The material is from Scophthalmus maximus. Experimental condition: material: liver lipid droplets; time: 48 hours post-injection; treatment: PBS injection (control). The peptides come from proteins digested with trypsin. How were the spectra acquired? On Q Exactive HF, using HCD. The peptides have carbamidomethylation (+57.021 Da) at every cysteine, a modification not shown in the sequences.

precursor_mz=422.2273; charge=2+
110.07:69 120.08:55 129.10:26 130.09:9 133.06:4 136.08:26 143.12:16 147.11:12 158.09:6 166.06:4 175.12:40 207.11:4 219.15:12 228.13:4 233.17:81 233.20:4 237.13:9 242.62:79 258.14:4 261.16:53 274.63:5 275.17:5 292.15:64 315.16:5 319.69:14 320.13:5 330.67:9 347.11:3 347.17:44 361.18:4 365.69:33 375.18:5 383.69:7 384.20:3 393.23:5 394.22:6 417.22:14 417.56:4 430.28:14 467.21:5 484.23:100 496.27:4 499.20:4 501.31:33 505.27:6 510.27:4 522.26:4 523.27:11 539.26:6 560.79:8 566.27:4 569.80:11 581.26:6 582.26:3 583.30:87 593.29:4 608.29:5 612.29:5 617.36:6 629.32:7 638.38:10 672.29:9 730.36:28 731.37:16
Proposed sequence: LFVHGDR
Chance of being right: 0.98
Mods: none
Error: +0.2 ppm
Intensity explained: 66%
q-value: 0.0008
Precursor neutral mass: 842.440 Da
Order not fixed by the main ion series: G5-D6
Identified fragments: 110.07 is immonium H, 120.08 is immonium F, 158.09 is y1-NH3+, 175.12 is y1+, 233.17 is a2+, 237.13 is VH internal, 242.62 is y4++, 261.16 is b2+, 292.15 is y5++, 347.17 is y3+, 365.69 is y6++, 384.20 is FVH internal, 484.23 is y4+, 566.27 is y5-NH3+, 583.30 is y5+, 730.36 is y6+
Apparently also in the isolation window: KEEELHAALAR, 3+, precursor 422.90. Ions: 258.14 is b2+, 430.28 is y4+, 501.31 is y5+, 629.32 is b5+, 638.38 is y6+